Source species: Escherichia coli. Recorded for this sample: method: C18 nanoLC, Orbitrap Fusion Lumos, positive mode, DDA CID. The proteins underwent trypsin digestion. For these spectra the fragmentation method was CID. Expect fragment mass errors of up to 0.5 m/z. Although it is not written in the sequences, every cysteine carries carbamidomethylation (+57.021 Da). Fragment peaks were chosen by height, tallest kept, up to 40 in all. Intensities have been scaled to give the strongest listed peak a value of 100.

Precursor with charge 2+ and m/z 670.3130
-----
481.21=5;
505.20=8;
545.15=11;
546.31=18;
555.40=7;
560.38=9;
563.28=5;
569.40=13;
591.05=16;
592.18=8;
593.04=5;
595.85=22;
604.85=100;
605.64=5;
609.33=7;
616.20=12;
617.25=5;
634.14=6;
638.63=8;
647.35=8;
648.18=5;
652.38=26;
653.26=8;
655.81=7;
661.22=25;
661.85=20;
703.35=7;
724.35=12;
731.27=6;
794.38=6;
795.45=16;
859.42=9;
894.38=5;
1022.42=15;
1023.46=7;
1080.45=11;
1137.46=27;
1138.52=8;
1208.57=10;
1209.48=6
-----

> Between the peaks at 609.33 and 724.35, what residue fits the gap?
The interval measures 115.02 and matches aspartate (D), residue mass 115.03.

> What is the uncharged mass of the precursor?
1338.611 Da, from (m/z − 1.00728) × 2.

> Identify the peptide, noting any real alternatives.
GVCDLADKYDAL
Probability: 0.99

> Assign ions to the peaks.
mz,ion
481.21,y4
545.15,b5
569.40,b10++
604.85,b11++
609.33,y5
616.20,b6
617.25,b6 isotope
661.22,p-H2O++
703.35,a7
724.35,y6
731.27,b7
795.45,y7
859.42,b8
1022.42,b9
1137.46,b10
1138.52,b10 isotope
1208.57,b11
1209.48,b11 isotope